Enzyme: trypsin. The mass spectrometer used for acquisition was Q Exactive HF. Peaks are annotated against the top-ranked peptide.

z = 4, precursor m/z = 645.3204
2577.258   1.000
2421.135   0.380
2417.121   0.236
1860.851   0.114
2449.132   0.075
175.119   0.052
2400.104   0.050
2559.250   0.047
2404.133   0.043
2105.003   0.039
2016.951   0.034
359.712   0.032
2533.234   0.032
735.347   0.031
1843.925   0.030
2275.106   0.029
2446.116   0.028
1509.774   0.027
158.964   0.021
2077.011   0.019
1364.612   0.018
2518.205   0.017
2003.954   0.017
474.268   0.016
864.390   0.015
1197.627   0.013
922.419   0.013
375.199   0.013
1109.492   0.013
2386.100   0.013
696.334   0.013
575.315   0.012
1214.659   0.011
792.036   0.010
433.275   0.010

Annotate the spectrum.
1860.851 = y18 | 175.119 = y1 | 2404.133 = b20 | 2105.003 = b17 | 2016.951 = y19 | 359.712 = b3++ | 735.347 = y6 | 1843.925 = b15 | 2275.106 = b19 | 1509.774 = b12-NH3 | 2077.011 = a17 | 1364.612 = y13 | 2003.954 = b16 | 474.268 = y4 | 864.390 = y7 | 1197.627 = b8-NH3 | 922.419 = y18-NH3++ | 375.199 = y3 | 1109.492 = y10 | 575.315 = y5 | 1214.659 = b8 | 433.275 = b1

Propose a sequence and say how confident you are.
1) (tmtpro)-QERPGGERPSAGTSEC(cam)TVAER (99%)

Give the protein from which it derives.
Nesprin-2 (Syne2, A0A8I5ZNW6), residues 4077 to 4097 (other genes whose proteins hold it: 1).

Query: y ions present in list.
y1, y3, y4, y5, y6, y7, y10, y13, y18 and y19.

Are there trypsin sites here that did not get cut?
There are none.

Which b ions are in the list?
b1, b3, b8, b15, b16, b17, b19 and b20.